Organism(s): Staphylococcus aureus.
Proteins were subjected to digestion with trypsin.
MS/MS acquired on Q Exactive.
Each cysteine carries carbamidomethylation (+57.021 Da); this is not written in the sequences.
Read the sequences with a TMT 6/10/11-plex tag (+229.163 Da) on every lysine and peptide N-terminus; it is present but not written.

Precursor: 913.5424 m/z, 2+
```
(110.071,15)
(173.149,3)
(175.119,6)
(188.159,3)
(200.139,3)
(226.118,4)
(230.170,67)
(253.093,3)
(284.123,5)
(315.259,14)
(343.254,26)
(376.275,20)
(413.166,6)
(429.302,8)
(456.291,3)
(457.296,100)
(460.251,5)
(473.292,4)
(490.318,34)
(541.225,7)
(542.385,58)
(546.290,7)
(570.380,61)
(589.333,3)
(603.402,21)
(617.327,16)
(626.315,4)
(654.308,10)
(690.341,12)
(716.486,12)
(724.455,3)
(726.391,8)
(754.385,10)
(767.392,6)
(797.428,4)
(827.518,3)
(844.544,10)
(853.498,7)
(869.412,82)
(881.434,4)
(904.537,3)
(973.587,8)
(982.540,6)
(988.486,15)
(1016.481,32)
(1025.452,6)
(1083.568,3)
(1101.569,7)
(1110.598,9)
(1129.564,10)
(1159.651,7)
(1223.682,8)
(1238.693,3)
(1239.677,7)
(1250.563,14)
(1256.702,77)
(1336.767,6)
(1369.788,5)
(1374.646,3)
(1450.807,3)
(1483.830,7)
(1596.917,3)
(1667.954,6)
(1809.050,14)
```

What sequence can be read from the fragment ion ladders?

The precursor ion (m/z 913.5424, charge 2+) has a neutral mass of 1825.070 Da.

Take water plus a proton (19.018) as the start and read the y series from the C-terminus:
y1 376.275: +357.257 = K(+229.16)
y2 490.318: +114.043 = N
y3 603.402: +113.084 = L/I
y4 716.486: +113.084 = L/I
y5 844.544: +128.058 = Q
y6 973.587: +129.043 = E
y ion 1159.651: +186.064 = a gap that could be W, or A + D, or E + G
y ion 1256.702: +97.051 = P
y ion 1369.788: +113.086 = L/I
y ion 1483.830: +114.042 = N
End of the y ladder to MH+: 342.25 = L/I with the terminal +229.16

b-ion ladder, read starting at the N-terminus, from a single proton (1.007):
b1 343.254: +342.247 = L/I with the terminal +229.16
b2 457.296: +114.042 = N
b3 570.380: +113.084 = L/I
b5 724.455: +154.075 = a gap that could be G + P
b6 853.498: +129.043 = E
b7 982.540: +129.042 = E
b8 1110.598: +128.058 = Q
b9 1223.682: +113.084 = L/I
b10 1336.767: +113.085 = L/I
b11 1450.807: +114.040 = N
The last b ion falls 357.26 short of MH+ minus water, which corresponds to K(+229.16)

Given the precursor mass, the b ion at 724.455 and the y ion at 1159.651 break bonds that are 57.02 apart: G

Result: LNIPGEEQLINK, 1825.071 Da (calculated). The mass differences alone cannot distinguish L from I.

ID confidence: firm, 99%
Ion assignments:
- 230.170: tag ion
- 284.123: int. PGE
- 315.259: a1
- 343.254: b1
- 376.275: y1
- 413.166: int. PGEE
- 429.302: a2
- 457.296: b2
- 473.292: y2-NH3
- 490.318: y2
- 541.225: int. PGEEQ
- 542.385: a3
- 570.380: b3
- 603.402: y3
- 654.308: int. PGEEQL
- 716.486: y4
- 724.455: b5
- 827.518: y5-NH3
- 844.544: y5
- 853.498: b6
- 904.537: precursor-H2O(2+)
- 973.587: y6
- 982.540: b7
- 1110.598: b8
- 1159.651: y8
- 1223.682: b9
- 1238.693: y9-H2O
- 1239.677: y9-NH3
- 1256.702: y9
- 1336.767: b10
- 1369.788: y10
- 1450.807: b11
- 1483.830: y11